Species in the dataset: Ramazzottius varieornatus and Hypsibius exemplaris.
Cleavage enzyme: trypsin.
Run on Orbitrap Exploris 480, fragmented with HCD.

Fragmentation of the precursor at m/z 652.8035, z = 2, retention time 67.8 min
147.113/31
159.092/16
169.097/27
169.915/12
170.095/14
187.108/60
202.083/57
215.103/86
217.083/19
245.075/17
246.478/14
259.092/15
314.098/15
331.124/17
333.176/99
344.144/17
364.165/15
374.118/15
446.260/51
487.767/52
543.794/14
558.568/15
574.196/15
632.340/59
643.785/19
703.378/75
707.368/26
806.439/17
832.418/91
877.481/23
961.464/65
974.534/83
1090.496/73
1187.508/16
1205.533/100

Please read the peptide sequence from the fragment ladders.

The precursor ion at m/z 652.8035 carries charge 2+, so its neutral mass is 1303.592 Da.

y series, reading in from the C-terminus, initial value water plus a proton (19.018):
y1 147.113: +128.095 = K
y? 333.176: +186.063 = possibly W, or A + D, or E + G
y? 446.260: +113.084 = L/I
y? 632.340: +186.080 = W
y? 703.378: +71.038 = A
y? 832.418: +129.040 = E
y? 961.464: +129.046 = E
y? 1090.496: +129.032 = E
y? 1205.533: +115.037 = D
Intact peptide (MH+) less the final y ion: 99.07 = V

The b series is read from the N-terminus and starts from a proton (1.007):
b2 215.103: +214.096 = possibly D + V
b3 344.144: +129.041 = E

These steps get as far as VDEEEAWL<gap 186.063>K, leaving the gaps open. I and L are not distinguished.

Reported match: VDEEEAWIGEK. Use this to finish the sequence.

186.063 = GE (calculated 186.064)
The peptide's calculated mass is 1303.593 Da.

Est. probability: 0.99
Interpreted peaks:
147.113 y1
159.092 W immonium
187.108 a2
215.103 b2
217.083 int DE-CO
245.075 int DE
259.092 int EE
333.176 y3
344.144 b3
374.118 int DEE
446.260 y4
632.340 y5
703.378 y6
832.418 y7
961.464 y8
1090.496 y9
1187.508 y10-H2O
1205.533 y10